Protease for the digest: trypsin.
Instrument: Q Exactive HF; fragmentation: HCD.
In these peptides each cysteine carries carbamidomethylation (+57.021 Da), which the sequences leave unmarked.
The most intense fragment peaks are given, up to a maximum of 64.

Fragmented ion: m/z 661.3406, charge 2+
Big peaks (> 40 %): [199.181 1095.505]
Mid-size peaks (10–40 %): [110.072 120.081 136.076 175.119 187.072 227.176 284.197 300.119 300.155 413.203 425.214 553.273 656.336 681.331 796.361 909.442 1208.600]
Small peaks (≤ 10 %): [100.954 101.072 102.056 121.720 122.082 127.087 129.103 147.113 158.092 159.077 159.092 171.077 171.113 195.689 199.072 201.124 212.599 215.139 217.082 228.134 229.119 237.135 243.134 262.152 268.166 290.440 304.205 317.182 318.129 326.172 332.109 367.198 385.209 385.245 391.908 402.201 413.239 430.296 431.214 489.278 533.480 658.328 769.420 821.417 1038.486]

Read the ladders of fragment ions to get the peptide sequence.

Neutral mass 1320.667 Da (precursor m/z 661.3406, 2+).

y ladder as read from the C-terminus, with water plus a proton (19.018) as the base:
y1 175.119: +156.101 = R
y2 262.152: +87.033 = S
y3 425.214: +163.062 = Y
y4 553.273: +128.059 = Q
y5 681.331: +128.058 = Q
y6 796.361: +115.030 = D
y7 909.442: +113.081 = L/I
y8 1038.486: +129.044 = E
y9 1095.505: +57.019 = G
y10 1208.600: +113.095 = L/I
Delta (MH+ - last y): 113.07 = L/I

Starting from a proton (1.007), the b series reads from the N-terminus:
b2 227.176: +226.169 = maybe L/I + L/I
b3 284.197: +57.021 = G
b4 413.239: +129.042 = E

The peptide that matches is LLGEIDQQYSR, with a calculated mass of 1320.667 Da. Note that the steps do not separate L from I.

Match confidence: 99%
Fragment matches: 175.119 (y1), 262.152 (y2), 425.214 (y3), 553.273 (y4), 681.331 (y5), 796.361 (y6), 909.442 (y7), 1038.486 (y8), 1095.505 (y9), 1208.600 (y10), 227.176 (b2), 284.197 (b3), 413.239 (b4), 158.092 (y1-NH3), 199.181 (a2), 385.245 (a4), 159.077 (internal GE-CO), 171.113 (internal LG), 187.072 (internal GE), 201.124 (internal ID-CO), 215.139 (internal EI-CO), 229.119 (internal ID), 243.134 (internal EI), 300.155 (internal LGE), 101.072 (imm Q), 102.056 (imm E), 136.076 (imm Y)